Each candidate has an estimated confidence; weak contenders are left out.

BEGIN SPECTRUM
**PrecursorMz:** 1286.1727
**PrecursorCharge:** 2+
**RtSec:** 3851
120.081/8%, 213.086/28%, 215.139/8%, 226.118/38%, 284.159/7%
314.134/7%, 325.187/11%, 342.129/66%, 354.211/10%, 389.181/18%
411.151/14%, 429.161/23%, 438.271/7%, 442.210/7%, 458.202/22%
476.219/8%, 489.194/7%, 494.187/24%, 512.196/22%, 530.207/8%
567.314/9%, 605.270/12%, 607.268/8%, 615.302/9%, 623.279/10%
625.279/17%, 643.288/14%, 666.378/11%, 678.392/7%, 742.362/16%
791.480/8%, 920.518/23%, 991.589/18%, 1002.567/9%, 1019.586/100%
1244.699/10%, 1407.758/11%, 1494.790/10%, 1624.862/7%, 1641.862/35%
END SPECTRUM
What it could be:
1) KGPAPLNLEVPQYSFPDESTLVIG (prob. 90%)
Mods: none
Precursor mass error: +1.6 ppm
Bond coverage: 9 of 23
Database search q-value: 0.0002
Observed mass: 2570.331 Da
Residues whose order the peaks leave open: K1-A4, P5-N7, P11-Q12, P16-G24
Assignments: {"b10+": 1019.586, "internal PDE": 342.129, "internal GPA": 226.118, "b15+": 1641.862, "internal PDES": 429.161, "b9+": 920.518, "internal PQY": 389.181, "a10+": 991.589, "internal PDESTL": 643.288, "b13+": 1407.758, "internal PLN": 325.187, "internal PLNLEV": 666.378, "internal PQYSF": 623.279, "b12+": 1244.699, "b14+": 1494.790, "b4+": 354.211, "internal PLNLE": 567.314, "b10-NH3+": 1002.567, "imm(F)": 120.081, "internal PDEST": 530.207, "b8+": 791.480, "internal FPDE": 489.194, "internal PLNL": 438.271, "b7+": 678.392}

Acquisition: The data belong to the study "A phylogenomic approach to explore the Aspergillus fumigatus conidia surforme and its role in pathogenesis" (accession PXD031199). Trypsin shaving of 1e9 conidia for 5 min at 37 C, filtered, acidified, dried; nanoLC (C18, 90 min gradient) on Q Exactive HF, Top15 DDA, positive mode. Sample conditions: material: conidial surface peptides (trypsin shaving); medium: potato dextrose agar. Enzyme used for proteolysis: trypsin. Instrument of acquisition: Q Exactive HF.